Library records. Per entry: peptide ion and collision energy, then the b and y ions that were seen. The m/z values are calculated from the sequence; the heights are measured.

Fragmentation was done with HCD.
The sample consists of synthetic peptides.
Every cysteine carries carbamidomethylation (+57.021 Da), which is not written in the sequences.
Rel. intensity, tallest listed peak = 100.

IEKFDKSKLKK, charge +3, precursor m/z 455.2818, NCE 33
ion 147.113: 100 y1, ion 243.134: 21 b2, ion 275.208: 26 y2, ion 366.261: 14 y6^2, ion 388.292: 15 y3,
ion 497.308: 41 y8^2, ion 516.387: 12 y4, ion 561.356: 75 y9^2, ion 603.419: 35 y5, ion 625.877: 86 y10^2,
ion 633.324: 9 b5, ion 731.514: 18 y6, ion 846.541: 23 y7, ion 993.609: 48 y8

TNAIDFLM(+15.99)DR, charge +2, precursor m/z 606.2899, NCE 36
ion 175.119: 24 y1, ion 216.098: 100 b2, ion 287.135: 65 b3, ion 290.146: 5 y2, ion 437.181: 7 y3,
ion 515.246: 1 b5, ion 550.265: 11 y4, ion 697.334: 27 y5, ion 812.361: 52 y6, ion 925.445: 17 y7,
ion 996.482: 17 y8, ion 1110.525: 1 y9

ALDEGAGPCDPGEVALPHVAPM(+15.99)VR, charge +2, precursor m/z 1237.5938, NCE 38
ion 175.119: 32 y1, ion 185.128: 19 b2, ion 274.187: 14 y2, ion 300.155: 35 b3, ion 429.198: 6 b4,
ion 486.219: 8 b5, ion 518.276: 54 y4, ion 557.257: 9 b6, ion 589.313: 66 y5, ion 614.278: 9 b7,
ion 688.381: 20 y6, ion 744.903: 6 y14^2, ion 802.417: 4 y15^2, ion 825.440: 8 y7, ion 871.361: 4 b9,
ion 922.493: 100 y8, ion 986.388: 8 b10, ion 1035.577: 12 y9, ion 1106.614: 16 y10, ion 1140.463: 4 b12,
ion 1205.682: 8 y11, ion 1391.746: 6 y13, ion 1488.799: 27 y14

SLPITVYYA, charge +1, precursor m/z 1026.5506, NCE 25
ion 201.123: 7 b2, ion 253.118: 7 y2, ion 298.176: 21 b3, ion 411.260: 64 b4, ion 416.182: 18 y3,
ion 512.308: 34 b5, ion 515.250: 6 y4, ion 611.376: 48 b6, ion 616.298: 19 y5, ion 774.440: 41 b7,
ion 826.435: 100 y7, ion 937.503: 20 b8

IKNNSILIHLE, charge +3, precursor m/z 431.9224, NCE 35
ion 148.060: 7 y1, ion 242.186: 7 b2, ion 256.147: 2 y4^2, ion 261.145: 15 y2, ion 312.689: 5 y5^2,
ion 356.229: 5 b3, ion 398.203: 100 y3, ion 470.272: 5 b4, ion 511.287: 25 y4, ion 557.304: 18 b5,
ion 624.372: 29 y5, ion 670.388: 4 b6, ion 737.456: 3 y6, ion 783.472: 4 b7